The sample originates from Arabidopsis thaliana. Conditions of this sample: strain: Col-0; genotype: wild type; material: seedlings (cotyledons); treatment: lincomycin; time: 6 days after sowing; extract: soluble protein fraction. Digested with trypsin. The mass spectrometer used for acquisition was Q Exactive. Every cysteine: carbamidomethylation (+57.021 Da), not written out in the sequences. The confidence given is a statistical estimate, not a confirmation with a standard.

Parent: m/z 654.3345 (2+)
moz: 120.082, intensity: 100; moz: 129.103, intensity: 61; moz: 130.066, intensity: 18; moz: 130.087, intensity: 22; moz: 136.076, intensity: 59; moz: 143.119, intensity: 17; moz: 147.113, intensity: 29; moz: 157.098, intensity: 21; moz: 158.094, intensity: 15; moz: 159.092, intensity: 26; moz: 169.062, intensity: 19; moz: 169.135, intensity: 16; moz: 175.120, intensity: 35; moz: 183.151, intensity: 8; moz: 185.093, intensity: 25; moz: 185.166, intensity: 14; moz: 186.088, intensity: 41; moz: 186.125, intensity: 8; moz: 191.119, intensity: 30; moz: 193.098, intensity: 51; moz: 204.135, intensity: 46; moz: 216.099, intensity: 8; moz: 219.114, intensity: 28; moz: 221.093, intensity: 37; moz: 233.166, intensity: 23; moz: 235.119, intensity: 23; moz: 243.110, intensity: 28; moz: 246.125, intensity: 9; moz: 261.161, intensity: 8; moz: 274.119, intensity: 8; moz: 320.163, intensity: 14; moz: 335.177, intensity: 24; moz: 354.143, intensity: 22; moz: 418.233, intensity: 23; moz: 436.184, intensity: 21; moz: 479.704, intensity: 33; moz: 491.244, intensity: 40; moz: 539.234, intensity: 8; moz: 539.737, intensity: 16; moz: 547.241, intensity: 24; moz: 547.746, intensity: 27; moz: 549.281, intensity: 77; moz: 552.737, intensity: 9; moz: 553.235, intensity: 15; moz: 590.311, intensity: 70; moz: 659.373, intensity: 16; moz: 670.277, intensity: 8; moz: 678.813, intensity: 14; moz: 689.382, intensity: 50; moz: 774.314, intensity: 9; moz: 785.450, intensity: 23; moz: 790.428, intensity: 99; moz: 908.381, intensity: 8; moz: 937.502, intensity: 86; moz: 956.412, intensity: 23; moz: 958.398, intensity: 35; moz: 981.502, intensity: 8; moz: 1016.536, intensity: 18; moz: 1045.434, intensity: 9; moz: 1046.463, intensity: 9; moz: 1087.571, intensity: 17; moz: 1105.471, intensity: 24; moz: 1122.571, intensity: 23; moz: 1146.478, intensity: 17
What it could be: {"ANGQFTVVANMR": 0.99}
Modifications: none
Chemical formula: C55H90N18O17S
Theoretical neutral mass: 1306.6452 Da
Error: +7.1 ppm
Cleavages seen: 8 of 11
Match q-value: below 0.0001
Precursor neutral mass: 1306.654 Da
Residues the ladder does not order: A1-N2, A9-M11
Annotation:
120.082: imm F
790.428: y7+
937.502: y8+
590.311: y5+
689.382: y6+
186.088: b2+
491.244: y4+
175.120: y1+
243.110: b3+
1122.571: y10+
354.143: b4-NH3+
169.062: b2-NH3+
158.094: a2+